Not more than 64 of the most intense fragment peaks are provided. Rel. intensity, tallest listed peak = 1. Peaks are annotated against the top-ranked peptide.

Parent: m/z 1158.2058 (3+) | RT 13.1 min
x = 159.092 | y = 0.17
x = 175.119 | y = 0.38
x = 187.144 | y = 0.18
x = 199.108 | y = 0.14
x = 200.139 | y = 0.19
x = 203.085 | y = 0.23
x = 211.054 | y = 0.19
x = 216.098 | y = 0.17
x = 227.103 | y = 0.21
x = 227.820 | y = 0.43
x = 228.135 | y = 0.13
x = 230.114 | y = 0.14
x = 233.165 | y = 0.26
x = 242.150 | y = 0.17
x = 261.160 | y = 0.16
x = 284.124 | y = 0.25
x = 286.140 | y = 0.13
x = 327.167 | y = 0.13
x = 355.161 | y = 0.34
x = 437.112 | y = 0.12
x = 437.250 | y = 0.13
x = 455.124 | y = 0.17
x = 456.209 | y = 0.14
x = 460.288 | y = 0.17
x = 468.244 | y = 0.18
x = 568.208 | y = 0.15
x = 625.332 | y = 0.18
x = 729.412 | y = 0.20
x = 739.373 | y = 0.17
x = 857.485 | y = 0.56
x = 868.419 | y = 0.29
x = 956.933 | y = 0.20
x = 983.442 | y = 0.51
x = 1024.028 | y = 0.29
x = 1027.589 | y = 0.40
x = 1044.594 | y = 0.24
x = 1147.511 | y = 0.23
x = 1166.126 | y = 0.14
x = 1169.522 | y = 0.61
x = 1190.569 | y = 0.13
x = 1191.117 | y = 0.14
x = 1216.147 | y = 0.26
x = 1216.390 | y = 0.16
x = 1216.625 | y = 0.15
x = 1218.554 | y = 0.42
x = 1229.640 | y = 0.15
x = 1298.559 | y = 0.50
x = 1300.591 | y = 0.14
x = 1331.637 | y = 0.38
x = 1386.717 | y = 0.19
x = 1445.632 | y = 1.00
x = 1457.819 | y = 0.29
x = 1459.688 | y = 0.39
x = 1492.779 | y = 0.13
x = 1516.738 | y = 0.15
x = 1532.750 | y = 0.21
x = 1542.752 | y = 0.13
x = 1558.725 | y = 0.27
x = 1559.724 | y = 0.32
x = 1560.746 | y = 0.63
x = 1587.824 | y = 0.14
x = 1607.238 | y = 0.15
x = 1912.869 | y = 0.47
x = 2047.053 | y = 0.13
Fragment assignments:
  175.119 y_1
  437.250 y_3
  625.332 y_5
  739.373 y_6
  868.419 y_7
  983.442 y_8
  1169.522 y_9
  1298.559 y_10
  1445.632 y_11
  1558.725 y_12
  1912.869 y_16
  956.933 y_16^2
  261.160 b_2
  1147.511 b_9
  1218.554 b_10
  1331.637 b_11
  1459.688 b_12
  1560.746 b_13
  233.165 a_2
  1532.750 a_13
  199.108 int(TP)
  227.103 int(PE)
  230.114 int(QT)
  242.150 int(LQ)
  284.124 int(PEG)
  327.167 int(QTP)
  355.161 int(PEGA)
  456.209 int(QTPE)
  468.244 int(PEGAI)
  159.092 imm(W)
  1559.724 y_12 isotope
Proposed peptide: IFDGDERWQALQTPEGAIFEWDENSTYVR
P(correct): 99%
PTMs: none | Chemical formula: C156H222N40O51 | Calculated monoisotopic mass: 3471.6008 Da | Error: -1.5 ppm | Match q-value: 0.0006 | Measured neutral mass: 3471.596 Da | Order not shown by the fragments: I1-F2, D3-Q9, P14-A17, S25-T26, Y27-V28

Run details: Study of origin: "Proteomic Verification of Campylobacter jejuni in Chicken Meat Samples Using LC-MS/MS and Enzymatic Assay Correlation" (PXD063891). Experimental condition: material: bacterial colonies isolated from retail chicken meat; medium: selective agar, microaerobic, 37 °C; extract: whole-cell lysate, in-gel trypsin digest. Protein digestion was performed with trypsin. MS used: Orbitrap Exploris 240.